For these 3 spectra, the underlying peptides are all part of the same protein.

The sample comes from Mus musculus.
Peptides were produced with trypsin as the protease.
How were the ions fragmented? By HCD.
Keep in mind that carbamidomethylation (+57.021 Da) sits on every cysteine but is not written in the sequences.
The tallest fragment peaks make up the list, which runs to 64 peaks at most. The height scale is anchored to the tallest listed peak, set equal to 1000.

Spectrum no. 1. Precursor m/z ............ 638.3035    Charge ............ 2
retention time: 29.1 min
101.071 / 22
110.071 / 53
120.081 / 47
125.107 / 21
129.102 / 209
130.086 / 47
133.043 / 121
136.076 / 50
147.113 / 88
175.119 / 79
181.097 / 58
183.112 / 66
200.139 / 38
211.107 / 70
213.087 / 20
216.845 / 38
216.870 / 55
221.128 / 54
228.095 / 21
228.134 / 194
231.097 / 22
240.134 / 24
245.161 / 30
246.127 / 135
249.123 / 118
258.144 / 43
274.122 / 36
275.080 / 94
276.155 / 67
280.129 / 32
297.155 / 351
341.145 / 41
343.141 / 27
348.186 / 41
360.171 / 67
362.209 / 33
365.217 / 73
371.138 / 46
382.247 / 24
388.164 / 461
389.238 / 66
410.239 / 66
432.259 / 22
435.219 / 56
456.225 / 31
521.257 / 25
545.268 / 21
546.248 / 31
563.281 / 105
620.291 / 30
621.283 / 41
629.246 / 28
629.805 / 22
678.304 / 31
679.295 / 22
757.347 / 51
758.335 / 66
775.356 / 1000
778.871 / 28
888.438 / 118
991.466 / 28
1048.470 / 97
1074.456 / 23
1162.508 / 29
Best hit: INCIPDQSSNK (secure)
Annotated peaks: {"101.071": "Q immonium", "129.102": "y1-H2O", "130.086": "y1-NH3", "133.043": "C(cam) immonium", "147.113": "y1", "200.139": "a2", "211.107": "b2-NH3", "213.087": "int. PD", "228.134": "b2", "246.127": "int. CI-CO", "274.122": "int. CI", "275.080": "int. NC", "341.145": "int. PDQ", "348.186": "y3", "360.171": "a3", "371.138": "b3-NH3", "388.164": "b3", "435.219": "y4", "545.268": "y5-H2O", "546.248": "y5-NH3", "563.281": "y5", "678.304": "y6", "757.347": "y7-H2O", "758.335": "y7-NH3", "775.356": "y7", "888.438": "y8", "1048.470": "y9", "1162.508": "y10"}

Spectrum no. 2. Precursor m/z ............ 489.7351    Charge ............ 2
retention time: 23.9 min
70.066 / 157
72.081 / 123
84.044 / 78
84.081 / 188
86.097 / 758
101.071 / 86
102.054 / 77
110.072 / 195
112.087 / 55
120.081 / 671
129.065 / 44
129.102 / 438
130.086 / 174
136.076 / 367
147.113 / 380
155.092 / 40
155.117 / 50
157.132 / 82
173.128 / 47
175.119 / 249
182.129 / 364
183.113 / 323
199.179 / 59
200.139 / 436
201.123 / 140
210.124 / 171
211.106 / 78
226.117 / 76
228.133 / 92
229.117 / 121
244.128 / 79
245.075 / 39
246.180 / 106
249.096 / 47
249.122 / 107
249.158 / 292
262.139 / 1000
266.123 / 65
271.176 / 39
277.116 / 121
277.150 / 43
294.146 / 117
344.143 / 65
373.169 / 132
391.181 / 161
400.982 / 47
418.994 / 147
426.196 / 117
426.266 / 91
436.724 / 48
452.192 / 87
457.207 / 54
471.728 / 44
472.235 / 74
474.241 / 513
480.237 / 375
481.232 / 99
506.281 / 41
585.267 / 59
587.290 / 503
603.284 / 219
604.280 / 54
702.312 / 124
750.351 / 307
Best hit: IYDPNNSR (probable)
Annotated peaks: {"70.066": "P immonium", "86.097": "L/I immonium", "112.087": "R-NH3 immonium", "136.076": "Y immonium", "175.119": "y1", "249.158": "a2", "277.150": "b2", "294.146": "y5^2", "472.235": "y4-H2O", "481.232": "p-NH3^2", "585.267": "b5-H2O", "587.290": "y5", "603.284": "b5", "702.312": "y6"}

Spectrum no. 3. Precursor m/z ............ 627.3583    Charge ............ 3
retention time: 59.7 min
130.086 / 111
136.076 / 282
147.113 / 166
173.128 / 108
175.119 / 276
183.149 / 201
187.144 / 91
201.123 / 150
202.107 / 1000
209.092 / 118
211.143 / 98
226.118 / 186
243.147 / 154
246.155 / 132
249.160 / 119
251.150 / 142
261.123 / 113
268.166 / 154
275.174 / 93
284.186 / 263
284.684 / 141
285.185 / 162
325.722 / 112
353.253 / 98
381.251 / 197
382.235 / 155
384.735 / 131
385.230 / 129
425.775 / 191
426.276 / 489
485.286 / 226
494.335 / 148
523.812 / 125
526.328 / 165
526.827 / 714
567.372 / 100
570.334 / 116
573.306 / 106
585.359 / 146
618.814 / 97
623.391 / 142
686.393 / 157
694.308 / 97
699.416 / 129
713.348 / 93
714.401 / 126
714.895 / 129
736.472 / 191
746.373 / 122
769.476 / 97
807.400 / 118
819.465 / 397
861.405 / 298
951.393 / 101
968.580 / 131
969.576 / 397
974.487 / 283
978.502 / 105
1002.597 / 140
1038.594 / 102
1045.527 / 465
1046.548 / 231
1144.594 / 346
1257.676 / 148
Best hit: KNPLGLIVALDENKEAR (secure)
Annotated peaks: {"175.119": "y1", "226.118": "b2-NH3", "243.147": "b2", "246.155": "y2", "268.166": "int. PLG", "381.251": "int. PLGL", "485.286": "y4-H2O", "494.335": "int. PLGLI", "623.391": "b6", "714.401": "y13^2", "736.472": "b7", "746.373": "y6", "819.465": "y15^2", "861.405": "y7", "974.487": "y8", "1045.527": "y9", "1144.594": "y10", "1257.676": "y11"}

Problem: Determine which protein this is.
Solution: Sucrase-isomaltase, intestinal (Mgam, A0A571BF69).